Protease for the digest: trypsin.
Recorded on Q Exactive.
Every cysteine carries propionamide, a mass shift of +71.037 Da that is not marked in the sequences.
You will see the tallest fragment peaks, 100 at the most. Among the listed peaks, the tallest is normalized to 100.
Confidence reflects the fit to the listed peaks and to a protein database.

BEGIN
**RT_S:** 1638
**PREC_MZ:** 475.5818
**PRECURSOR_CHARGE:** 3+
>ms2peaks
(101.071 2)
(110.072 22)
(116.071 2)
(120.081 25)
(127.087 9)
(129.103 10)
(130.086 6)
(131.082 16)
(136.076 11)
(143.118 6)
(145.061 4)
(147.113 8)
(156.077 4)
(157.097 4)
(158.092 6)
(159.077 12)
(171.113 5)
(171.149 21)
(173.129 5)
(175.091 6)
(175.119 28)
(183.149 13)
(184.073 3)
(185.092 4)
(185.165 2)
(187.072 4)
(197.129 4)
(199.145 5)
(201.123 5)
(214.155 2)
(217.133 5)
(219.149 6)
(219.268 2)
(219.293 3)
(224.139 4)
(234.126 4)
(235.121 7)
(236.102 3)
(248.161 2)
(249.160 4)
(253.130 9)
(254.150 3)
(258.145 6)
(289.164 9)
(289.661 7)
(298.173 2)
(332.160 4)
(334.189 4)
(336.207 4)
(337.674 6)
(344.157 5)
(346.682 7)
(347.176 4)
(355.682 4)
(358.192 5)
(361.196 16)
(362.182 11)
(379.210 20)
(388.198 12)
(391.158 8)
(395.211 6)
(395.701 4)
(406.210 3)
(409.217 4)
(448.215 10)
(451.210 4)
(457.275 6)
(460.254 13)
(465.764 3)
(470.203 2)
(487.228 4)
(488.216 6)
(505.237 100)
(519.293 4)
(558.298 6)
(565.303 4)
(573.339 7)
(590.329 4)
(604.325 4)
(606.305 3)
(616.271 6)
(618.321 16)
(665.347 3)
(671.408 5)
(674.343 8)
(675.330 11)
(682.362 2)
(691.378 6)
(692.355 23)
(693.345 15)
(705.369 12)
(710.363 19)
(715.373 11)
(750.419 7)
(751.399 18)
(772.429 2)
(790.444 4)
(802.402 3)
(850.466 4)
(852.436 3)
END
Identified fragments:
- y5+, 505.237
- y1+, 175.119
- imm(F), 120.081
- b6-H2O+, 692.355
- imm(H), 110.072
- b3+, 379.210
- b6+, 710.363
- b3-H2O+, 361.196
- y6+, 618.321
- int GE-CO, 159.077
- y7+, 715.373
- b3-NH3+, 362.182
- y4+, 448.215
- int HP, 235.121
- b6-H2O++, 346.682
- int IGS, 258.145
- y5-NH3+, 488.216
- int IG-CO, 143.118
- y1-NH3+, 158.092
- y3-NH3+, 344.157
- y7++, 358.192
- int IG, 171.113
- y5-H2O+, 487.228
- b7-NH3++, 395.701
- int GE, 187.072
- int PFS, 332.160
- int GS, 145.061
- int SP, 185.092
- int SP-CO, 157.097
- b2-H2O+, 224.139
- b6++, 355.682
- b5-NH3+, 606.305
- y8+, 802.402
- a2+, 214.155
- a1+, 101.071
Rank 1: QLHPFSPIGSGER
Probability correct: 99%
Also possible: nothing close
Molecular formula: C63H97N19O19; Mass error: +1.9 ppm; Intensity explained: 51%; Cleavages seen: 7 of 12